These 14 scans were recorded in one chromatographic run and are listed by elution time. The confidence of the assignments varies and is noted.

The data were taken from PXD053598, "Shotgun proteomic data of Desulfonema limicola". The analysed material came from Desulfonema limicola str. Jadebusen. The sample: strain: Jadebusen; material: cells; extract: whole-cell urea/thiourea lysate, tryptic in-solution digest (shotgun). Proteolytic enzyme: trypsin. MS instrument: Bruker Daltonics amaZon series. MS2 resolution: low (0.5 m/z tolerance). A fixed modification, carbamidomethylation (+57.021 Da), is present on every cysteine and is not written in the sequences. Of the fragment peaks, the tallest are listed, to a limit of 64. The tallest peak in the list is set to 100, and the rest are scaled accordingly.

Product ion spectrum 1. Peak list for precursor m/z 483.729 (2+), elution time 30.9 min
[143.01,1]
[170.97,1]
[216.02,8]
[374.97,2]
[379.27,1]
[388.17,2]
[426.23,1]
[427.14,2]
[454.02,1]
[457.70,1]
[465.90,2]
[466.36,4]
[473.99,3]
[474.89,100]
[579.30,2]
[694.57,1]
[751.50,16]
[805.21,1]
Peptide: NTGDLSTMK, very strong
Peak identities:
mz,ion
216.02,b2+
379.27,y3+
388.17,b4+
427.14,y8++
466.36,y4+
474.89,precursor-H2O++
579.30,y5+
751.50,y7+

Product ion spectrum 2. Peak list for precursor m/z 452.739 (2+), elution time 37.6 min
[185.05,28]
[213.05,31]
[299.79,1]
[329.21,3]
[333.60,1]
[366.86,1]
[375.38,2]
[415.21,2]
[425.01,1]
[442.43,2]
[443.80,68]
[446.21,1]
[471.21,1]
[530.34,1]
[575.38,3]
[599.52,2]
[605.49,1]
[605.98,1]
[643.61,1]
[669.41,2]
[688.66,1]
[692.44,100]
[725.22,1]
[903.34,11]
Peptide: VISDDIDK, very strong
Peak identities:
mz,ion
185.05,a2+
213.05,b2+
375.38,y3+
443.80,precursor-H2O++
692.44,y6+

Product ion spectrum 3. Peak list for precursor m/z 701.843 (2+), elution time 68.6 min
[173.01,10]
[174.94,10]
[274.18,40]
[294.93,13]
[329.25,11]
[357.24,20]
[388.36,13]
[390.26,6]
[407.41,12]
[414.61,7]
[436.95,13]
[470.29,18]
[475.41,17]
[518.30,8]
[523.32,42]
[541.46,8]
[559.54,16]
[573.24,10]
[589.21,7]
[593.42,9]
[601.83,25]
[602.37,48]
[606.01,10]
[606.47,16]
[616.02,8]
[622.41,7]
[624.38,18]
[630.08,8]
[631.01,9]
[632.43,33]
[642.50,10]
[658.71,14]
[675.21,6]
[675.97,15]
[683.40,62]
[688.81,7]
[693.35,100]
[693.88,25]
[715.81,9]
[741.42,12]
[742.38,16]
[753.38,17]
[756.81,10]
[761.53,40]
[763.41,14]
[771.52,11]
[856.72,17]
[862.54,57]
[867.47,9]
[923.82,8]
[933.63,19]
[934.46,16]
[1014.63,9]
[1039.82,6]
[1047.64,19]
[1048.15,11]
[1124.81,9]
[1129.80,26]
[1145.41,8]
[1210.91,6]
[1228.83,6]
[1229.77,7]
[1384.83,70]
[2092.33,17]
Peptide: TVGVLATENEDVR, very strong
Peak identities:
mz,ion
173.01,a2+
274.18,y2+
329.25,a4+
357.24,b4+
470.29,b5+
518.30,y4+
523.32,b6-H2O+ or y9++
541.46,b6+
601.83,y11++
624.38,b7-H2O+
632.43,y5+
642.50,b7+
693.35,precursor-H2O++
753.38,b8-H2O+
761.53,y6+
771.52,b8+
862.54,y7+
867.47,b9-H2O+
933.63,y8+
1014.63,b10+
1129.80,b11+
1210.91,b12-H2O+
1228.83,b12+

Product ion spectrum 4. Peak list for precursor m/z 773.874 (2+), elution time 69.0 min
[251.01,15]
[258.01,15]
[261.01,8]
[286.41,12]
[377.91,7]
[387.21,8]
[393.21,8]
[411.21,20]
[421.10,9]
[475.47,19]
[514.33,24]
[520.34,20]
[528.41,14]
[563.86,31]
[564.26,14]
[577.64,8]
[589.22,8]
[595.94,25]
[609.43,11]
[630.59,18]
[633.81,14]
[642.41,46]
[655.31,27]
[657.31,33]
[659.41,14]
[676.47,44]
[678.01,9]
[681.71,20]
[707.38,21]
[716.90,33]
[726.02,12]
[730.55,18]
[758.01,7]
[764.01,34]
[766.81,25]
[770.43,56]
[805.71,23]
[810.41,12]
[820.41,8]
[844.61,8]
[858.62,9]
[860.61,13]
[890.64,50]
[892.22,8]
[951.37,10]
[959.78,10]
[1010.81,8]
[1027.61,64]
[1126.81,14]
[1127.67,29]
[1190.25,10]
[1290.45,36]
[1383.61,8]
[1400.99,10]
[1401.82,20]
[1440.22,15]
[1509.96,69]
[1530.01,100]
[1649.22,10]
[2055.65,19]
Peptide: DAAYVHITSNNTIK, very strong
Peak identities:
mz,ion
393.21,a4+
475.47,y4+
514.33,y9++
520.34,b5+
563.86,y10++
657.31,b6+
659.41,y6-NH3+
676.47,y6+
770.43,b7+
890.64,y8+
1010.81,y9-NH3+
1027.61,y9+
1126.81,y10+
1383.61,b13-NH3+

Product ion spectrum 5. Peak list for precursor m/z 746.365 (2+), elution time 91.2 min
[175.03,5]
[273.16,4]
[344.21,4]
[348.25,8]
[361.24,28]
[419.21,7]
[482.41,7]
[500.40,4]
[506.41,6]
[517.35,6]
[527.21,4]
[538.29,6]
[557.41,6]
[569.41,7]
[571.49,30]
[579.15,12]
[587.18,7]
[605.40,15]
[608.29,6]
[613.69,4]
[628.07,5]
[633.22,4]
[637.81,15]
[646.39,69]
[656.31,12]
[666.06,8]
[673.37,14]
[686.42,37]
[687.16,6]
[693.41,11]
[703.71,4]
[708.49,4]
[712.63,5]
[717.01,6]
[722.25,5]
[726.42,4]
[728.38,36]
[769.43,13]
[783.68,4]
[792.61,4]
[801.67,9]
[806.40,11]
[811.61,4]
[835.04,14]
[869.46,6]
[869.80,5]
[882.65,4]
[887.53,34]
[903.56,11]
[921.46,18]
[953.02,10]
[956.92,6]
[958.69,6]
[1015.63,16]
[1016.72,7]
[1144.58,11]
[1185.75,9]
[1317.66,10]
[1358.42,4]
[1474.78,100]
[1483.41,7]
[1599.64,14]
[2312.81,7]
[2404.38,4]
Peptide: SIFEGASNDPIADR, very strong
Peak identities:
mz,ion
175.03,y1+
273.16,y2-NH3+
344.21,y3-NH3+
348.25,b3+
361.24,y3+
506.41,a5+
517.35,b5-NH3+
571.49,y5+
605.40,b6+
646.39,y12++
686.42,y6+
806.40,b8+
869.46,y8-H2O+
887.53,y8+
903.56,b9-H2O+
921.46,b9+
958.69,y9+
1015.63,y10+
1016.72,y10+ 13C
1144.58,y11+
1185.75,b12-NH3+
1317.66,b13+

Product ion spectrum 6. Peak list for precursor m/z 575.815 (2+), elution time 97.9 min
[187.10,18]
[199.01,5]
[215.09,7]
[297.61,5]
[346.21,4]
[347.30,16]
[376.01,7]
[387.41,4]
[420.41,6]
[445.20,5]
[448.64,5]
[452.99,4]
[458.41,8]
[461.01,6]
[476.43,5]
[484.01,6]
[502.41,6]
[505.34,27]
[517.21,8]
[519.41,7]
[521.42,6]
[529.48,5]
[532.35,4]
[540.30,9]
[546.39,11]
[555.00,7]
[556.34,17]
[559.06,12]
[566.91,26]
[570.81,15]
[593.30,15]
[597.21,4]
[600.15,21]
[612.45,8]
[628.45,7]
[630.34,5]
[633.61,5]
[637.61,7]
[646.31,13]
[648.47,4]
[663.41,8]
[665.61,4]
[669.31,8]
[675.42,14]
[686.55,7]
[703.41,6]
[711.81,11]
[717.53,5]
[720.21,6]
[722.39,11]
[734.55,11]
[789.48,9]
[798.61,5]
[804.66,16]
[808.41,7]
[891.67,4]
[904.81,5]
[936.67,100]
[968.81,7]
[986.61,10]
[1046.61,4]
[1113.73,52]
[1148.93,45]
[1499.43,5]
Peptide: TIFNVAGTSLK, very strong
Peak identities:
mz,ion
187.10,a2+
215.09,b2+
347.30,y3+
458.41,b4-H2O+
476.43,b4+
505.34,y5+
566.91,precursor-H2O++
628.45,b6-H2O+
646.31,b6+
675.42,y7+
703.41,b7+
789.48,y8+
804.66,b8+
936.67,y9+
986.61,b10-H2O+

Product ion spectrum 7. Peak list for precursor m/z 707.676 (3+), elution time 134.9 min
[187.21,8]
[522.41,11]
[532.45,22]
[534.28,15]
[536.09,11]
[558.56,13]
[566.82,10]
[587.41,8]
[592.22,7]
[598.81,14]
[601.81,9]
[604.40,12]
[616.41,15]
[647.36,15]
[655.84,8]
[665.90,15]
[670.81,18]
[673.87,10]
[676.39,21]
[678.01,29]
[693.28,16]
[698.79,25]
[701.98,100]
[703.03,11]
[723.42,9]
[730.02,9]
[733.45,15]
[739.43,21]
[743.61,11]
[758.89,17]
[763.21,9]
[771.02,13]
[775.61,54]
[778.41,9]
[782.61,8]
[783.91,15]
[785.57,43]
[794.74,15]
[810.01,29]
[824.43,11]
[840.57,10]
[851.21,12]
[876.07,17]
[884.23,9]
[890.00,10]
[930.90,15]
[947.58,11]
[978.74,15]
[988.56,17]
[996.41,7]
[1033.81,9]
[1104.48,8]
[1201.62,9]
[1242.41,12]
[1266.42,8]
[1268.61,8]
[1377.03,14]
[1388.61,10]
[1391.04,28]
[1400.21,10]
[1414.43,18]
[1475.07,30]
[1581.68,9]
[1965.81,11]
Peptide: LDAAYAADVVDIEGADGNTLK, very strong
Peak identities:
mz,ion
532.45,y5+
534.28,b5+
566.82,y11++
587.41,b6-H2O+
616.41,y12++
647.36,y6+
665.90,y13++
673.87,b13++
676.39,b7+
701.98,precursor-H2O+++
723.42,y14++
758.89,y15++
775.61,y8+
785.57,y16-H2O++
794.74,y16++
876.07,y17++
996.41,y20-NH3++
1104.48,b11+

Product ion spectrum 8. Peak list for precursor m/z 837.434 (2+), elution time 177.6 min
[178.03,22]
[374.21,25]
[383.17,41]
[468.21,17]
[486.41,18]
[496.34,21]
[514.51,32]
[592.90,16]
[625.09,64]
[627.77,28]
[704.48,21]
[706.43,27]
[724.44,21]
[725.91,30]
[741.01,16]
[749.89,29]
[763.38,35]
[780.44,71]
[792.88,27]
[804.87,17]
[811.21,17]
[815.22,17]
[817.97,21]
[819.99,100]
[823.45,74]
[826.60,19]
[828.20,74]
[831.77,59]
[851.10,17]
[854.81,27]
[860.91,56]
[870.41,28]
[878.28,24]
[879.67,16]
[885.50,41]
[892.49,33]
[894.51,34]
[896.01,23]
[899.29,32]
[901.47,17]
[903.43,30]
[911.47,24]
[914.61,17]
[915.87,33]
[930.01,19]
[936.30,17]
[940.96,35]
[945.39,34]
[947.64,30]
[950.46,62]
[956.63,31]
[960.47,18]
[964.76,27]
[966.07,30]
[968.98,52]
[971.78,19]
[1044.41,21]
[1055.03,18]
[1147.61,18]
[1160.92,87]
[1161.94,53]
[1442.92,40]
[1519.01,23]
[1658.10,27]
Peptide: EGDVLPLGIFMQAAGR, strong
Peak identities:
mz,ion
374.21,y4+
383.17,b4-H2O+
486.41,a5+
496.34,b5-H2O+
514.51,b5+
706.43,b7-H2O+
724.44,b7+
780.44,y7+
828.20,precursor-H2O++
894.51,b9+
950.46,y9+
1160.92,y11+
1161.94,y11+ 13C
1442.92,b14+

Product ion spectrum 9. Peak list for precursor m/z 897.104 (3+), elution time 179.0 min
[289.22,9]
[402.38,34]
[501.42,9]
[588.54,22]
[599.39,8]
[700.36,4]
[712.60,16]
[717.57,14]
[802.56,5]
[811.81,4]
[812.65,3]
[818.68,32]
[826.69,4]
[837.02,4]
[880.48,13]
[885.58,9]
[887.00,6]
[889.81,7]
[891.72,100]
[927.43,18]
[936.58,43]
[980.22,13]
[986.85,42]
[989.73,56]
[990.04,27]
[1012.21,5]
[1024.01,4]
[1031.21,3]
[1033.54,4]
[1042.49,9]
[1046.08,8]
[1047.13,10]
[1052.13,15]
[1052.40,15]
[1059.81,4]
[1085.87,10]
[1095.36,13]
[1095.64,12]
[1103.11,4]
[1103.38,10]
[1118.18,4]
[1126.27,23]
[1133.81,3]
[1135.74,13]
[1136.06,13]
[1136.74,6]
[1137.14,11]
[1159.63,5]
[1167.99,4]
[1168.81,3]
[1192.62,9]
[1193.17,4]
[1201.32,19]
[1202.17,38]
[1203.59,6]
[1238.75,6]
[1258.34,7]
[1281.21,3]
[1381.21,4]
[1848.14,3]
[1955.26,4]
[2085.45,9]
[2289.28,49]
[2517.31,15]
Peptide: DVAAELIPIFKEDDDSLTESVINR, strong
Peak identities:
mz,ion
289.22,y2+
402.38,y3+
501.42,y4+
588.54,y5+
599.39,b6+
712.60,b7+ or b13-H2O++
717.57,y6+
818.68,y7+
936.58,b17++
986.85,b18++
989.73,y17++
1046.08,y18++
1095.36,b20++
1133.81,y10+
1135.74,b21-H2O++
1201.32,b22++
1202.17,y21++
1258.34,b23++
1955.26,b18-H2O+

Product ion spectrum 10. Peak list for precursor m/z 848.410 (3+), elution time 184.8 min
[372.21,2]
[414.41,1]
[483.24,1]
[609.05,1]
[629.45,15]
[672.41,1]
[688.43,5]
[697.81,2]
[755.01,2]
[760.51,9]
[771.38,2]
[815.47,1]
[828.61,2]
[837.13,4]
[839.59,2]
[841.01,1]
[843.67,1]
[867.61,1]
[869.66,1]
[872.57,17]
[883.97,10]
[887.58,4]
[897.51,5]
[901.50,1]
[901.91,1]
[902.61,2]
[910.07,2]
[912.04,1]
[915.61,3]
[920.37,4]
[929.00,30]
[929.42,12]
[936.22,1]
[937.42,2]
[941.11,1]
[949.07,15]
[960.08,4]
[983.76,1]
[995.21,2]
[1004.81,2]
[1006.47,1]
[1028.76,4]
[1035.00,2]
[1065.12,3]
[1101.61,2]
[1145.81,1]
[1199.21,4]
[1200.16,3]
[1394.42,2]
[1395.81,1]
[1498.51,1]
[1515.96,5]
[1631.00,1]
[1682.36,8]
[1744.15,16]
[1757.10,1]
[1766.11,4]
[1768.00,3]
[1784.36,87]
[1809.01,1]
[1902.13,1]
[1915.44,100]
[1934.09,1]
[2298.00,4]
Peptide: TTDVTGILNLPEGVEMIMPGDNVK, strong
Peak identities:
mz,ion
629.45,y6+
688.43,b7+
760.51,y7+
887.58,a9+
897.51,b9-H2O+
915.61,b9+
949.07,b18-H2O++
1028.76,b10+
1199.21,b23++
1515.96,y14+
1766.11,b17-H2O+
1784.36,b17+
1915.44,b18+
2298.00,b22+

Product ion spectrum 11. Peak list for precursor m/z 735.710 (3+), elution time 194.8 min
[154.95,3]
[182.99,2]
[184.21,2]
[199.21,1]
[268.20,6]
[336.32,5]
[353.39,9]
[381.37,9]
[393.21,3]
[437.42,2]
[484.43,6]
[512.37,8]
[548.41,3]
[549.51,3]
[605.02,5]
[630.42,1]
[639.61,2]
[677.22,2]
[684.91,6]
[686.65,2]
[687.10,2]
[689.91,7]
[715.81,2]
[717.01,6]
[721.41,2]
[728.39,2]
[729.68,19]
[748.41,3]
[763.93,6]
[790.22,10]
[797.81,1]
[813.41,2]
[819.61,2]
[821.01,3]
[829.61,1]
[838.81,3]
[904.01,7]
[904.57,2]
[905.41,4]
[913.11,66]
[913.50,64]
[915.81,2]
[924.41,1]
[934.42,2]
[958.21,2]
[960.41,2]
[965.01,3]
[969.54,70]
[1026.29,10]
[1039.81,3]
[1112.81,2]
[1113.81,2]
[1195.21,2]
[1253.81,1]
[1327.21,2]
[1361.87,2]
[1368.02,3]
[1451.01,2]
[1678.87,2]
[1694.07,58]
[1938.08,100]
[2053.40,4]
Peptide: GPILMDTVTALATLGETMDKK, strong
Peak identities:
mz,ion
268.20,b3+
353.39,a4+
381.37,b4+
484.43,a5+
512.37,b5+
639.61,y12++
689.91,y13++
717.01,y20+++
728.39,b7+
729.68,precursor-H2O+++
790.22,y15++
904.01,y17-H2O++
913.11,y17++
969.54,y18++
1026.29,y19++
1112.81,b11+
1694.07,y16+
1938.08,y18+

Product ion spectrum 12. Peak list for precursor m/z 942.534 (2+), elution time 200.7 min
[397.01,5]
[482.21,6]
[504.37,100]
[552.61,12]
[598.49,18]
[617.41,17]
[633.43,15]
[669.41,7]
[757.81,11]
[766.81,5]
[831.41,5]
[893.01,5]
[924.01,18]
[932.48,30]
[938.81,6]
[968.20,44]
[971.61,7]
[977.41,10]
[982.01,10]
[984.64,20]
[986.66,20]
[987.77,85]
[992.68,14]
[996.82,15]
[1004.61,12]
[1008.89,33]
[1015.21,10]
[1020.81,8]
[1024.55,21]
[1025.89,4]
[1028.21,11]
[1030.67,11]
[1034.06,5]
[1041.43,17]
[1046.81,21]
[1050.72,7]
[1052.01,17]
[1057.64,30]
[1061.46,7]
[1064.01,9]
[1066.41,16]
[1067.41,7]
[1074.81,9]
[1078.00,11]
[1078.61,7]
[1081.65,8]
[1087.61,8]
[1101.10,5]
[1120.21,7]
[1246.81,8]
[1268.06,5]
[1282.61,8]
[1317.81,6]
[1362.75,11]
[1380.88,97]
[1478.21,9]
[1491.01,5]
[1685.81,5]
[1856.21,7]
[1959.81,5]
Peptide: APILDGAQMGSLLIPFIK, strong
Peak identities:
mz,ion
482.21,a5+
504.37,y4+
617.41,y5+
987.77,y9+
1024.55,b11-NH3+
1041.43,b11+
1246.81,y11+
1317.81,y12+
1362.75,b14-H2O+
1380.88,b14+

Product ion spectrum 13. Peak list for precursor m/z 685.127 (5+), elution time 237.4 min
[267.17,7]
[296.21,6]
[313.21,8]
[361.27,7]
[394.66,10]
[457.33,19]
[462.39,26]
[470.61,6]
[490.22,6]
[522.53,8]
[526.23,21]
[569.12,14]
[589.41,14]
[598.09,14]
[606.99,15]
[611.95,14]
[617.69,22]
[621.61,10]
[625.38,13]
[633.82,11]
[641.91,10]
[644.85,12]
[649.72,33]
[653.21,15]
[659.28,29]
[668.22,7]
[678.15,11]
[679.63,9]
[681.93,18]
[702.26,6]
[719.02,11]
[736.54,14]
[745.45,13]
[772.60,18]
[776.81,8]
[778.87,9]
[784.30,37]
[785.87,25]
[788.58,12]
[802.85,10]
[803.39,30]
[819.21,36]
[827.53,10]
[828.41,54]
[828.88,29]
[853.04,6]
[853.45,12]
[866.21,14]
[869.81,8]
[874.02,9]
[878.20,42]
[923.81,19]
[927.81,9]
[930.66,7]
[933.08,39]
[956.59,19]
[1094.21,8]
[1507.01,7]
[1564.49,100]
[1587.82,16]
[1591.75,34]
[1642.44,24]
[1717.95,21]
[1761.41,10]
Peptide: FFDKCELEFTHHLIDDFRDPAYYTWR, very strong
Peak identities:
mz,ion
267.17,a2+
313.21,y4++
361.27,y2+
462.39,y3+
569.12,b13+++
606.99,b14+++
625.38,y4+
659.28,b10++
681.93,precursor-H2O^5
745.45,y11++
788.58,y5+
827.53,b6+
828.41,y19+++
853.04,b13++
866.21,y20+++
956.59,y7+
1507.01,y23++
1564.49,y24++
1587.82,y12-NH3+
1591.75,b12+
1717.95,y13+

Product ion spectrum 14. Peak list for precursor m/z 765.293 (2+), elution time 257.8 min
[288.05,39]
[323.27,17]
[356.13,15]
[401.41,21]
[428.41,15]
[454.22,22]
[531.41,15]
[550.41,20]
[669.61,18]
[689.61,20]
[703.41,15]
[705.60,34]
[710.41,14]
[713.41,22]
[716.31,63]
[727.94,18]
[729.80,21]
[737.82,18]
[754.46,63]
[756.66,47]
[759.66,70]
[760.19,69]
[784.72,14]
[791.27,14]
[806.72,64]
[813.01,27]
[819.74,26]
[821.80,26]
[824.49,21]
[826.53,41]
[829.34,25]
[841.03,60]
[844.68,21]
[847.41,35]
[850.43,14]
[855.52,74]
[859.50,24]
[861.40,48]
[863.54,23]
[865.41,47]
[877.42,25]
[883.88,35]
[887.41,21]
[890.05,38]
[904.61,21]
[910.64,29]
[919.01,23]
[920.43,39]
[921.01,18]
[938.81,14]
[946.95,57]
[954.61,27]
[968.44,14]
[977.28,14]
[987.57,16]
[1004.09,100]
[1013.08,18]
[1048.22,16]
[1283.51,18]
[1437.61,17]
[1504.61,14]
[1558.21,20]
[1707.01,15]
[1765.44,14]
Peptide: no confident match